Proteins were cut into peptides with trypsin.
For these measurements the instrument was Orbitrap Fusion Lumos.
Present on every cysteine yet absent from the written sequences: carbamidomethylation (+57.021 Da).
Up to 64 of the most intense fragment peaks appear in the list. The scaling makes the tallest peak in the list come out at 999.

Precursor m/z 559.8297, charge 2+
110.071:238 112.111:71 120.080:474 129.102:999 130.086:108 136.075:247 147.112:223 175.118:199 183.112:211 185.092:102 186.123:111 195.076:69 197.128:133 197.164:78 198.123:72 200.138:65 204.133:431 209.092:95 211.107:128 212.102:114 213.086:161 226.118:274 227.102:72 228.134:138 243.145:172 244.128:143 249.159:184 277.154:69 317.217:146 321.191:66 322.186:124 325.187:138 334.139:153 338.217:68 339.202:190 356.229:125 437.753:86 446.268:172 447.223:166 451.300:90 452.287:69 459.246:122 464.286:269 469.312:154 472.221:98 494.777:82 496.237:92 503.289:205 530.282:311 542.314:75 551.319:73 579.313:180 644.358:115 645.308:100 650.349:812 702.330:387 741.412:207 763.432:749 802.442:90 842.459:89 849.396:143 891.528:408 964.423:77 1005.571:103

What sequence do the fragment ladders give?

The 2+ precursor ion, m/z 559.8297, has neutral mass 1117.645 Da.

y series, C-terminal residue first, counted from water plus a proton (19.018):
y1 147.112: +128.094 = K
y2 204.133: +57.021 = G
y3 317.217: +113.084 = L/I
y4 464.286: +147.069 = F
y5 579.313: +115.027 = D
y6 650.349: +71.036 = A
y7 763.432: +113.083 = L/I
y8 891.528: +128.096 = K
y9 1005.571: +114.043 = N
Mass difference, last y ion to MH+: 113.08 = L/I

b ladder from the N-terminus, baseline proton = 1.007:
b2 228.134: +227.127 = a gap (could be A + R, or L/I + N, or Q + V, in either order)
b3 356.229: +128.095 = K
b4 469.312: +113.083 = L/I
b ion 802.442: +333.130 = a gap (could be F + W, or M(+15.99) + W, in either order)
Last b -> MH+ - H2O (whole peptide): 298.20 = a gap, not read here

Matched to LNKIADFLGK, 1117.650 Da calc. The masses do not tell L from I, so that choice is not read from the ladders.

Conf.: confident, 99%
Peaks accounted for: 147.112: y1 +K, 204.133: y2 +G, 317.217: y3 +L, 464.286: y4 +F, 579.313: y5 +D, 650.349: y6 +A, 763.432: y7 +I, 891.528: y8 +K, 446.268: y8²⁺, 1005.571: y9 +N, 503.289: y9²⁺, 228.134: b2 +LN, 356.229: b3 +K, 469.312: b4 +I, 802.442: b7 +ADF, 129.102: y1-H2O, 130.086: y1-NH3, 186.123: y2-H2O, 437.753: y8-NH3²⁺, 494.777: y9-NH3²⁺, 211.107: b2-NH3, 338.217: b3-H2O, 339.202: b3-NH3, 451.300: b4-H2O, 452.287: b4-NH3, 200.138: a2, 551.319: prec-NH3²⁺, 243.145: NK internal, 334.139: ADF internal, 447.223: IADF internal, 120.080: imm(F)